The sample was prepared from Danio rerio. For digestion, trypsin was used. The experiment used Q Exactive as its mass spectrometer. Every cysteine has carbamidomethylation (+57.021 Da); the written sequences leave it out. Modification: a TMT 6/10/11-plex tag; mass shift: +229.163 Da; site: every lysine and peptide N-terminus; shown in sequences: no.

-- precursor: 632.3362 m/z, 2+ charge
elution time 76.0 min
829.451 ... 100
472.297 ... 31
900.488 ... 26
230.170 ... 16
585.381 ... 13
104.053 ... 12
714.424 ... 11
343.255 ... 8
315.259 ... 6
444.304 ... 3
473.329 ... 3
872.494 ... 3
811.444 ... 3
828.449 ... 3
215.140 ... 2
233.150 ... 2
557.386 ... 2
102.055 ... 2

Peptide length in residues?
Residues: 9.

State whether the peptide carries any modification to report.
Modifications to report: none.

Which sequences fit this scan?
IEIEDAMLT - firm

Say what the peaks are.
b5 at 829.451, b2 at 472.297, b6 at 900.488, cleaved tag at 230.170, b3 at 585.381, immonium M at 104.053, b4 at 714.424, b1 at 343.255, a1 at 315.259, a2 at 444.304, a6 at 872.494, b5-H2O at 811.444, y2-H2O at 215.140, y2 at 233.150, a3 at 557.386, y1-H2O at 102.055

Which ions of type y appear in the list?
y2.

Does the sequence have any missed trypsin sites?
No.

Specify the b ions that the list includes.
b1, b2, b3, b4, b5 and b6.

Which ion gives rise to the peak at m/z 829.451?
m/z 829.451 is due to b5, that is, the first 5 residues (IEIED), charge 1+.